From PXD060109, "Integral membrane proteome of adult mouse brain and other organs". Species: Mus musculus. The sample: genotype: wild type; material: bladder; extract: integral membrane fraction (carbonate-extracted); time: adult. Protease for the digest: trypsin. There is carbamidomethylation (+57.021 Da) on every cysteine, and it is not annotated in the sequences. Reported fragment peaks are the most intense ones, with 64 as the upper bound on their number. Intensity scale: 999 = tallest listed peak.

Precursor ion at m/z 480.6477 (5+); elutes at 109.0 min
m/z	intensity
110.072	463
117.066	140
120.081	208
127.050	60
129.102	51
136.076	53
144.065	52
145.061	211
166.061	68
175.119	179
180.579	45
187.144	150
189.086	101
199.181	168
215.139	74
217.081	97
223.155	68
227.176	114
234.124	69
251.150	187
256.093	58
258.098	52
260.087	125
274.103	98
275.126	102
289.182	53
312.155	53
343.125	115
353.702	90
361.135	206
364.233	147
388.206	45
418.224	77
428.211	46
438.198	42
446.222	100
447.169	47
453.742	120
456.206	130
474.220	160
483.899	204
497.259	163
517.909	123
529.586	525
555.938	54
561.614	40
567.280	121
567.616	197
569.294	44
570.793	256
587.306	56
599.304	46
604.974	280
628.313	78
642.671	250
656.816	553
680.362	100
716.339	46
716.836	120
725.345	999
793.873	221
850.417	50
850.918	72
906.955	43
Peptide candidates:
1. SGDTLLLLHHGDFSAEEVFRR: 99%
Molecular formula: C106H163N31O33; Monoisotopic mass: 2398.2030 Da; Precursor error: -0.3 ppm; Bonds covered: 17 of 20; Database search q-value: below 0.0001; Protein: Transmembrane protein 43 (Tmem43, Q9DBS1); Taxon: Mus musculus; Observed mass: 2398.202 Da
Ions assigned: y1 at 175.119, y4²⁺ at 289.182, y5²⁺ at 353.702, y6²⁺ at 418.224, y7²⁺ at 453.742, y8²⁺ at 497.259, y9²⁺ at 570.793, y10²⁺ at 628.313, y11²⁺ at 656.816, y12²⁺ at 725.345, y12³⁺ at 483.899, y13²⁺ at 793.873, y13³⁺ at 529.586, y14²⁺ at 850.417, y14³⁺ at 567.280, y15²⁺ at 906.955, y15³⁺ at 604.974, y16³⁺ at 642.671, y17³⁺ at 680.362, b2 at 145.061, b3 at 260.087, b4 at 361.135, b5 at 474.220, b6 at 587.306, y12-H2O²⁺ at 716.339, y12-NH3²⁺ at 716.836, b2-H2O at 127.050, b4-H2O at 343.125, b5-H2O at 456.206, b6-H2O at 569.294, a2 at 117.066, a5 at 446.222, TL-CO internal at 187.144, DT-CO internal at 189.086, LL-CO internal at 199.181, TL internal at 215.139, DT internal at 217.081, LH-CO internal at 223.155, LL internal at 227.176, LH internal at 251.150, GDT-H2O internal at 256.093, GDT internal at 274.103, HH internal at 275.126, LLH internal at 364.233, LHH internal at 388.206, HHGD internal at 447.169, Imm-H at 110.072, Imm-F at 120.081, y14³⁺ iso1 at 567.616, y14²⁺ iso1 at 850.918